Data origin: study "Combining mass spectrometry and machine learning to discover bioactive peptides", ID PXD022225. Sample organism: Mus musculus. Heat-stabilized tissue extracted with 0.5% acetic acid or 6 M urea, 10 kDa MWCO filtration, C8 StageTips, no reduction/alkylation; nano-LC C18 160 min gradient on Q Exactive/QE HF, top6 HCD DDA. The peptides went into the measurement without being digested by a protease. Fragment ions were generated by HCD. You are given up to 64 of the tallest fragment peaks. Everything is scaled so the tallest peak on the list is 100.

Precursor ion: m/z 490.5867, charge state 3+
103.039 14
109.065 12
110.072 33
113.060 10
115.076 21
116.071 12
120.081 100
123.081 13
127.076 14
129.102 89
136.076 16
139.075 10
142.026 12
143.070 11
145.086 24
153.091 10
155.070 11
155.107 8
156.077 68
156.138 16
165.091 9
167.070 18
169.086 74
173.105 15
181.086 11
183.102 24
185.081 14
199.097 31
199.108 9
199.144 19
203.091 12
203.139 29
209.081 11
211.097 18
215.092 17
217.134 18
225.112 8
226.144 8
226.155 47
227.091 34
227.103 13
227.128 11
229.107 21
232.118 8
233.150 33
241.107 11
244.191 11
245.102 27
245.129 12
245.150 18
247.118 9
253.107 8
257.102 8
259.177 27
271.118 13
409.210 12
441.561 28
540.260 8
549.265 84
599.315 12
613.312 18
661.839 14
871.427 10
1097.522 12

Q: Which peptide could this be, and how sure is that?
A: FPKPEGSQDKSLH
Confidence: secure, 99%

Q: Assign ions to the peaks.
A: 156.077 y1; 1097.522 y10; 549.265 y10^2+; 613.312 y11^2+; 409.210 y11^3+; 661.839 y12^2+; 441.561 y12^3+; 245.129 b2; 599.315 b5; 871.427 b8; 540.260 y10-H2O^2+; 227.128 b4-NH3^2+; 217.134 a2; 110.072 immonium H; 120.081 immonium F